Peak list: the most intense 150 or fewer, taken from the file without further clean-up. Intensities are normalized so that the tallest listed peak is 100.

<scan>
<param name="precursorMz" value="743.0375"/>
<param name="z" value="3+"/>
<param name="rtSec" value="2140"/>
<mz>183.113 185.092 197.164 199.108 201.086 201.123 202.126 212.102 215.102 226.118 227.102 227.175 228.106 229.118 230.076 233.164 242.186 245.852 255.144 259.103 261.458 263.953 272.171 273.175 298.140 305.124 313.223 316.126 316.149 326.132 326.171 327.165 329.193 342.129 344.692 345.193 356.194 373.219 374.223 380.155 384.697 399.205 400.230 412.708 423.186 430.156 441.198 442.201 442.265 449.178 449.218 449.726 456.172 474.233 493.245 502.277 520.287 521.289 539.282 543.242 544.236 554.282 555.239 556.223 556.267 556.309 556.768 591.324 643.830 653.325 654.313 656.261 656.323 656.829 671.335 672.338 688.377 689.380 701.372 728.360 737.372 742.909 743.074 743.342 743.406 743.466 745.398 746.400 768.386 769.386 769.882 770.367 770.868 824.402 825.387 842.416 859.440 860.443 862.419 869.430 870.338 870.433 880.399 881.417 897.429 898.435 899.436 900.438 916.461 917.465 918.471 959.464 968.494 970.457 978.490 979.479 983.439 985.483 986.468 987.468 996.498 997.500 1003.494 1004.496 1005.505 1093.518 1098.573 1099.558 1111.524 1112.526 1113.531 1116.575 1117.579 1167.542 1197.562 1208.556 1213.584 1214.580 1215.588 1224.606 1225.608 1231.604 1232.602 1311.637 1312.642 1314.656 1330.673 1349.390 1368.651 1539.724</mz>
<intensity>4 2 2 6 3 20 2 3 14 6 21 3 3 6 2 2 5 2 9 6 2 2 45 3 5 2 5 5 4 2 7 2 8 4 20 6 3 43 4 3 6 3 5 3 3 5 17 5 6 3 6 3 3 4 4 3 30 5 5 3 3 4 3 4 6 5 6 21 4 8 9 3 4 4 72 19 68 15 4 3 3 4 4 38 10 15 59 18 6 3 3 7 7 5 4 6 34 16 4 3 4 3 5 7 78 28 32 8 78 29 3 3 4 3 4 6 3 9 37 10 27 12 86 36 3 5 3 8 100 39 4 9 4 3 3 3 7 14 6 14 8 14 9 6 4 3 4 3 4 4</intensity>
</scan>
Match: KLAENDPEVDLSGNGPAFTPR
Assignment confidence: very high
Modified residues: none
Molecular formula: C96H151N27O34
Monoisotopic mass: 2226.0917 Da
Matched intensity: 88%
Backbone bonds with an ion: 18 of 20
Labelled peaks:
* 272.171 = y2
* 373.219 = y3
* 520.287 = y4
* 591.324 = y5
* 688.377 = y6
* 344.692 = y6^2
* 745.398 = y7
* 859.440 = y8
* 916.461 = y9
* 1003.494 = y10
* 1116.575 = y11
* 1231.604 = y12
* 1330.673 = y13
* 242.186 = b2
* 313.223 = b3
* 442.265 = b4
* 556.309 = b5
* 671.335 = b6
* 768.386 = b7
* 384.697 = b7^2
* 897.429 = b8
* 449.218 = b8^2
* 996.498 = b9
* 1111.524 = b10
* 556.267 = b10^2
* 1224.606 = b11
* 1311.637 = b12
* 656.323 = b12^2
* 1368.651 = b13
* 1539.724 = b15
* 770.367 = b15^2
* 255.144 = y2-NH3
* 356.194 = y3-NH3
* 502.277 = y4-H2O
* 842.416 = y8-NH3
* 899.436 = y9-NH3
* 449.726 = y9-H2O^2
* 985.483 = y10-H2O
* 986.468 = y10-NH3
* 493.245 = y10-H2O^2
* 1098.573 = y11-H2O
* 1099.558 = y11-NH3
* 1213.584 = y12-H2O
* 1214.580 = y12-NH3
* 656.829 = y13-H2O^2
* 769.882 = y15-H2O^2
* 539.282 = b5-NH3
* 653.325 = b6-H2O
* 654.313 = b6-NH3
* 327.165 = b6-H2O^2
* 880.399 = b8-NH3
* 978.490 = b9-H2O
* 979.479 = b9-NH3
* 1093.518 = b10-H2O
* 869.430 = a8
* 183.113 = internal LS-H2O
* 199.108 = internal TP
* 201.086 = internal AE
* 201.123 = internal LS
* 215.102 = internal VD
* 226.118 = internal GPA
* 227.102 = internal PE
* 229.118 = internal EV
* 230.076 = internal ND
* 259.103 = internal SGN
* 298.140 = internal DLS-H2O
* 316.126 = internal SGNG
* 316.149 = internal DLS
* 326.171 = internal PEV
* 342.129 = internal DPE
* 430.156 = internal AEND
* 441.198 = internal DPEV
* 456.172 = internal ENDP
* 554.282 = internal PEVDL
* 202.126 = internal LS M+1
* 228.106 = internal PE M+1
* 273.175 = y2 M+1
* 345.193 = y6^2 M+1
* 374.223 = y3 M+1
* 442.201 = internal DPEV M+1
* 521.289 = y4 M+1
* 556.768 = b10^2 M+1
* 672.338 = b6 M+1
* 689.380 = y6 M+1
* 746.400 = y7 M+1
* 769.386 = b7 M+1
* 770.868 = b15^2 M+1
* 860.443 = y8 M+1
* 870.433 = a8 M+1
* 898.435 = b8 M+1
* 900.438 = y9-NH3 M+1
* 917.465 = y9 M+1
* 918.471 = y9 M+2
* 987.468 = y10-NH3 M+1
* 997.500 = b9 M+1
* 1004.496 = y10 M+1
* 1005.505 = y10 M+2
* 1112.526 = b10 M+1
* 1113.531 = b10 M+2
* 1117.579 = y11 M+1
* 1215.588 = y12-NH3 M+1
* 1225.608 = b11 M+1
* 1232.602 = y12 M+1
* 1312.642 = b12 M+1

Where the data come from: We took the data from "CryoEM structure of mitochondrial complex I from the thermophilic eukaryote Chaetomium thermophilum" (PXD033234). Sample source (organism): Thermochaetoides thermophila. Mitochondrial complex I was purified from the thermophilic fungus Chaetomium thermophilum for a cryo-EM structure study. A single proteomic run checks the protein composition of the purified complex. The digesting enzyme was trypsin. The instrument was Orbitrap Fusion Lumos, and the fragmentation method was HCD.